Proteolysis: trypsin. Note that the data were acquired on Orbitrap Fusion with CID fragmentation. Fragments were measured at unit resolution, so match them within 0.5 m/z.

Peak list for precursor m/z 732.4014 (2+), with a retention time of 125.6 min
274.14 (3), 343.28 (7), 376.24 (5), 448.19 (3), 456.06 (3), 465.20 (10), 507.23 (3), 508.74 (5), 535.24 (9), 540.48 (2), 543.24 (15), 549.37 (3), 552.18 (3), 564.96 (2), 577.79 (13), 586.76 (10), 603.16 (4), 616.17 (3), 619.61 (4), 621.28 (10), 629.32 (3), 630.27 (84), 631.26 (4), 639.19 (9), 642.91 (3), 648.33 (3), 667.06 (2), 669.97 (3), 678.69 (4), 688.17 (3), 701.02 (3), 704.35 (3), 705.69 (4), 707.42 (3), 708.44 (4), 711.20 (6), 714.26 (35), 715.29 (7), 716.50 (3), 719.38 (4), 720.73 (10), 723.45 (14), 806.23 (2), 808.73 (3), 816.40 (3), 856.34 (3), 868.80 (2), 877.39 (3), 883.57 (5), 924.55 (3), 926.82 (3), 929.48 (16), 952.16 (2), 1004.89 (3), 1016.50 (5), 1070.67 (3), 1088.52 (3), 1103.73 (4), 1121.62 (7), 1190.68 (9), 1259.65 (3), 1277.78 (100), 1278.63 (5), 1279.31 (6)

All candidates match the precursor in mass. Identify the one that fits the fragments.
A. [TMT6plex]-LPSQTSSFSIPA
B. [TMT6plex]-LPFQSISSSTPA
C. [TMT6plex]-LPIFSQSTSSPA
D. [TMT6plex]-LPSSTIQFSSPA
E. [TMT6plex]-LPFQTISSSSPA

Choice E, [TMT6plex]-LPFQTISSSSPA. Matched b and y ion counts: 5 for A, 6 for B, 7 for C, 8 for D and 14 for E.

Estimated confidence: 0.99
Assigned peaks:
274.14 → y3
343.28 → b1
448.19 → y5
535.24 → y6
648.33 → y7
723.45 → precursor-H2O++
816.40 → b5
877.39 → y9
929.48 → b6
1016.50 → b7
1103.73 → b8
1121.62 → y11
1190.68 → b9
1259.65 → b10-H2O
1277.78 → b10
1278.63 → b10 M+1